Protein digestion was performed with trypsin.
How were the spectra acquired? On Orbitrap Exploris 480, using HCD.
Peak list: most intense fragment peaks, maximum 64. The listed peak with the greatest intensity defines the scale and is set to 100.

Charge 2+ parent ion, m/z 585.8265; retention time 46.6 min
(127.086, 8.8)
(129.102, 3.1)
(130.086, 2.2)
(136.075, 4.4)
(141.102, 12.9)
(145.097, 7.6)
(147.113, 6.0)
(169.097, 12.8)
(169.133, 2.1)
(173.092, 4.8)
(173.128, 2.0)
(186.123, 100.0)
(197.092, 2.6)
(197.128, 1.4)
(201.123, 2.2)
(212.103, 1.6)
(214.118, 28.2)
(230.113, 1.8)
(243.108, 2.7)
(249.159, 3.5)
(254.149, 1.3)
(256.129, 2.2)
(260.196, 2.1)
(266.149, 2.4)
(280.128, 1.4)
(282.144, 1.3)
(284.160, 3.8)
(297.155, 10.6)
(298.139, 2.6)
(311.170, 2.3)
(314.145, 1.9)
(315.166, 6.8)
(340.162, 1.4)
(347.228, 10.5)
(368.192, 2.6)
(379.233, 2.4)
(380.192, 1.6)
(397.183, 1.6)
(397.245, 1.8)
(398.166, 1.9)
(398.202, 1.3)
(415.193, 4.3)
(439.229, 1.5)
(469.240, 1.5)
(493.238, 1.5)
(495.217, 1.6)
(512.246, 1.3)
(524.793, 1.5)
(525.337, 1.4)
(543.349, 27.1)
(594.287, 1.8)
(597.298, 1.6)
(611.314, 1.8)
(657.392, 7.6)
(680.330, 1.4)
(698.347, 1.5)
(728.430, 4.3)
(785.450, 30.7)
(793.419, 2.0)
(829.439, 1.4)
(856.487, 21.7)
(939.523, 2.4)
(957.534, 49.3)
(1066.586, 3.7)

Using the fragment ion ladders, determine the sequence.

With a charge of 2+, the precursor at m/z 585.8265 amounts to 1169.638 Da as a neutral molecule.

y series from the C-terminal end, starting value H2O + H+ (19.018):
y1 147.113: +128.095 = K
y2 260.196: +113.083 = L/I
y3 347.228: +87.032 = S
y5 543.349: +196.121 = a gap (could be P + V, in either order)
y6 657.392: +114.043 = N
y7 728.430: +71.038 = A
y8 785.450: +57.020 = G
y9 856.487: +71.037 = A
y10 957.534: +101.047 = T
Last y ion to MH+: 213.11 = a gap (could be G + R, or N + V, in either order)

b series, read from the N-terminus, starting from a proton (1.007):
b2 214.118: +213.111 = a gap (could be G + R, or N + V, in either order)
b3 315.166: +101.048 = T

Partial sequence: [213.111]TAGAN[196.121]SLK. Mass does not tell L from I, so L stands for either.

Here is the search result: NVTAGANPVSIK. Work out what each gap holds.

Gap 213.111 -> NV (213.111)
Gap 196.121 -> PV (196.121)
The whole peptide comes to 1169.640 Da, against 1169.638 measured.

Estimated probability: 99%
Peak labels:
129.102 → y1-H2O
130.086 → y1-NH3
145.097 → int. TA-CO
147.113 → y1
169.133 → int. PV-CO
173.092 → int. TA
173.128 → int. VT-CO
186.123 → a2
197.092 → b2-NH3
197.128 → int. PV
201.123 → int. VT
212.103 → int. NP
214.118 → b2
230.113 → int. TAG
243.108 → int. GAN
260.196 → y2
266.149 → int. PVS-H2O
284.160 → int. PVS
297.155 → b3-H2O
298.139 → b3-NH3
311.170 → int. NPV
314.145 → int. AGAN
315.166 → b3
340.162 → int. GANP
347.228 → y3
368.192 → b4-H2O
397.245 → int. PVSI
398.202 → int. NPVS
525.337 → y5-H2O
543.349 → y5
657.392 → y6
728.430 → y7
785.450 → y8
856.487 → y9
939.523 → y10-H2O
957.534 → y10